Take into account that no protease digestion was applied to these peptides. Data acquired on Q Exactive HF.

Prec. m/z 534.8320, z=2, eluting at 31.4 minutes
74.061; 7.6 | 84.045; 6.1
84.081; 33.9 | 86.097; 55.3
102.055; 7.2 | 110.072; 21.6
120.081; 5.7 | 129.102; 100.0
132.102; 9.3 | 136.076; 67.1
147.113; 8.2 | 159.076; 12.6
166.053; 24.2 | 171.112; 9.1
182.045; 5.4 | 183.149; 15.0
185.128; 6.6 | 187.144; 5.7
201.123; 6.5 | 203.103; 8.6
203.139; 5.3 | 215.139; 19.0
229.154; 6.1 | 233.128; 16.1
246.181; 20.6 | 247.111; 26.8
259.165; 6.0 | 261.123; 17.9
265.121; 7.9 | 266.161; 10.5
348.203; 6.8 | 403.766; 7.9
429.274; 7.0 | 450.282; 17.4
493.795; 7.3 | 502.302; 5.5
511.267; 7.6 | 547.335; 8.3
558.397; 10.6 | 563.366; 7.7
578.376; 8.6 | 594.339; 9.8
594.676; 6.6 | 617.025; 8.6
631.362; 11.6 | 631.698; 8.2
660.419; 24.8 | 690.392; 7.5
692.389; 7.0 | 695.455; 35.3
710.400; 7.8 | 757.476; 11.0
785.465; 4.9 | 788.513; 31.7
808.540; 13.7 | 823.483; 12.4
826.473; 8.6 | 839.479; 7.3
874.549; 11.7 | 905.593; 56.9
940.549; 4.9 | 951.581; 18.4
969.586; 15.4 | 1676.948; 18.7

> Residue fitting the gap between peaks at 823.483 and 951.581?
A difference of 128.098 is observed; it matches lysine (K), residue mass 128.095.

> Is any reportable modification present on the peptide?
No.

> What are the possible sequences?
YPLHKAIKV
Confidence: 0.99

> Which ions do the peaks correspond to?
Imm-K-NH3 84.081
Imm-L/I 86.097
Imm-H 110.072
Imm-Y 136.076
y2-NH3 229.154
a2 233.128
y2 246.181
b2 261.123
internal PLH 348.203
internal LHKA 450.282
b4 511.267
internal PLHKA 547.335
y5 558.397
internal PLHKAI 660.419
b6-H2O 692.389
y6 695.455
b6 710.400
y7 808.540
b7 823.483
y8 905.593
b8 951.581

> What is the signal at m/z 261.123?
It is b2 at m/z 261.123: the first 2 residues (YP), charge 1+.

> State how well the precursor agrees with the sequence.
Against the calculated m/z of 534.8319, the error is +0.3 ppm.